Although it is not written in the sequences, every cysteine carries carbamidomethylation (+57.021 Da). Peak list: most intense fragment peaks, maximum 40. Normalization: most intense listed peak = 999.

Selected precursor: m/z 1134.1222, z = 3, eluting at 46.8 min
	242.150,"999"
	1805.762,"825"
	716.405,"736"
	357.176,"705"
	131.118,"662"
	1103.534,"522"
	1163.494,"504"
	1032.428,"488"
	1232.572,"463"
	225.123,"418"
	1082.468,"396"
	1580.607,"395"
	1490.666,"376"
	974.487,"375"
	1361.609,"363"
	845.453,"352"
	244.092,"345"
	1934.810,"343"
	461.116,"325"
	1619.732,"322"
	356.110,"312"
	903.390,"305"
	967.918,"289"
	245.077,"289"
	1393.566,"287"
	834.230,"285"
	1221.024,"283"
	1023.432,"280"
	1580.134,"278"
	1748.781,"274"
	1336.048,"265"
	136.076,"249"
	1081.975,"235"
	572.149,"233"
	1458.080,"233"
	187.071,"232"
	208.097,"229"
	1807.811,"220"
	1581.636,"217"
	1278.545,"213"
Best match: IQDEEDDDDYVEEGEEEEEEEEGGLRGEK
Match confidence: high, 99%
Calculated mass: 3399.3394 Da | Mass error: +1.6 ppm | Intensity explained: 81% | Backbone bonds with an ion: 20 of 28 | Taxon: Homo sapiens | Stretches of unproven order: I1-Q2, G14-E15, G23-K29
Peak annotations:
	242.150,"999" b(2)
	1805.762,"825" y(16)
	716.405,"736" y(7)
	357.176,"705" b(3)
	131.118,"662" none
	1103.534,"522" y(10)
	1163.494,"504" y(20)(2+)
	1032.428,"488" y(18)(2+)
	1232.572,"463" y(11)
	225.123,"418" b(2)-17
	1082.468,"396" y(19)(2+)+i
	1580.607,"395" none
	1490.666,"376" y(13)
	974.487,"375" y(9)
	1361.609,"363" y(12)
	845.453,"352" y(8)
	244.092,"345" int QD
	1934.810,"343" y(17)
	461.116,"325" int DDDD
	1619.732,"322" y(14)
	356.110,"312" none
	903.390,"305" y(16)(2+)
	967.918,"289" y(17)(2+)
	245.077,"289" int DE
	1393.566,"287" y(24)(2+)
	834.230,"285" none
	1221.024,"283" y(21)(2+)
	1023.432,"280" y(18)-18(2+)
	1580.134,"278" y(27)(2+)
	1748.781,"274" none
	1336.048,"265" y(23)(2+)
	136.076,"249" imm Y
	1081.975,"235" y(19)(2+)
	572.149,"233" none
	1458.080,"233" y(25)(2+)
	187.071,"232" int EG
	208.097,"229" none
	1807.811,"220" none
	1581.636,"217" none
	1278.545,"213" y(22)(2+)

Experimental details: This sample is of Homo sapiens origin. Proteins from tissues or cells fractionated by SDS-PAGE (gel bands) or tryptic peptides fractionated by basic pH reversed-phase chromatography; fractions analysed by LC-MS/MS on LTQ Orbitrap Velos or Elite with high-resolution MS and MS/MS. The sample: clinical group: histologically normal; time: adult; material: monocytes; extract: basic reversed-phase peptide fractionation; method: basic reversed-phase fractionation, LTQ Orbitrap Elite; fraction: 16. MS/MS fragmentation: HCD.